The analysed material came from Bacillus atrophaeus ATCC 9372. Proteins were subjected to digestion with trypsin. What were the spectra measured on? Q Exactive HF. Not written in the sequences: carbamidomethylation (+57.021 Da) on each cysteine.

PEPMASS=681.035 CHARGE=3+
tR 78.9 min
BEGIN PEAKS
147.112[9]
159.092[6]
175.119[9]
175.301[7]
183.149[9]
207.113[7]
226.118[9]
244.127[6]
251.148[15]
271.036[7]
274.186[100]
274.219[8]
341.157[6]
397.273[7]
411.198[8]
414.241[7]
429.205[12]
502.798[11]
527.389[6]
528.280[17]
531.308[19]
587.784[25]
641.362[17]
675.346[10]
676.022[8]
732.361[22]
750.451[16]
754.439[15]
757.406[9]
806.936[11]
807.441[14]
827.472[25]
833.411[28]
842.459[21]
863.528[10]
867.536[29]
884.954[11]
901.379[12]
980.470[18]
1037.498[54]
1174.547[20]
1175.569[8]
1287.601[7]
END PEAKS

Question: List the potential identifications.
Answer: GGDKAVLLLHGFTGNTADVR
Posterior probability: 99%

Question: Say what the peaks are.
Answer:
175.119: y1 +R
274.186: y2 +V
675.346: y6
732.361: y7 +G
833.411: y8 +T
980.470: y9 +F
1037.498: y10 +G
1174.547: y11 +H
587.784: y11^2
757.406: y14^2 +LLL
806.936: y15^2 +V
842.459: y16^2 +A
429.205: b5
528.280: b6 +V
641.362: b7 +L
754.439: b8 +L
867.536: b9 +L
502.798: b10^2 +H
531.308: b11^2 +G
411.198: b5-18
244.127: internal DK
251.148: internal LH
807.441: y15^2 isotope